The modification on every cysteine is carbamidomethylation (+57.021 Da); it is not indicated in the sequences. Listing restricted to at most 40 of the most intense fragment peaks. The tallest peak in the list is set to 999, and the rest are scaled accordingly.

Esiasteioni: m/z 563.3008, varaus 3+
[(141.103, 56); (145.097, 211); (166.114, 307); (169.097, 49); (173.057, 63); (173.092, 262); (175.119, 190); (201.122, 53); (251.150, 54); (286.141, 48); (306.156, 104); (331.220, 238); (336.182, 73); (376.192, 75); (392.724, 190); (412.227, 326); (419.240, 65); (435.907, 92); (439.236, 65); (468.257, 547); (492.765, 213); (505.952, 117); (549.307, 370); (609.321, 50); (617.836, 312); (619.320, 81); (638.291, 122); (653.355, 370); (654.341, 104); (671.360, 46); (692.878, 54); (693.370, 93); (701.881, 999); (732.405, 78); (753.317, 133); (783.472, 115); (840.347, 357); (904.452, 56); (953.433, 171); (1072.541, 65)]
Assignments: {"internal-PA-CO": 141.10, "y2++": 166.11, "internal-PA": 169.10, "b2": 173.06, "y1": 175.12, "internal-HL": 251.15, "b3": 286.14, "internal-PAH": 306.16, "y2": 331.22, "y5++": 336.18, "y6++": 392.72, "internal-LPAH": 419.24, "y12+++": 468.26, "y8++": 492.77, "y13+++": 505.95, "y9++": 549.31, "y10-NH3++": 609.32, "y10++": 617.84, "internal-PAHLAE": 619.32, "y11++": 653.36, "y5": 671.36, "y12-H2O++": 692.88, "y12-NH3++": 693.37, "y12++": 701.88, "b9": 904.45}
Candidates, best first: {"GDLPAHLAELPQDRR": "99%"}
Formula: C72H118N24O23
Theoretical neutral mass: 1686.8802 Da
Precursor error: +0.2 ppm
Backbone bonds with an ion: 10 of 14
Apparently also in the isolation window: TALSDFDSNR (2+, m/z 563.26): b2 173.09, y3 376.19, y5 638.29, y6 753.32, y7 840.35, y8 953.43

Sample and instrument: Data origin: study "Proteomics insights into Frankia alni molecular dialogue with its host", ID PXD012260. The sample was sourced from Frankia alni ACN14a. Conditions of this sample: strain: ACN14a. The enzyme used for digestion was trypsin. For these measurements the instrument was Q Exactive.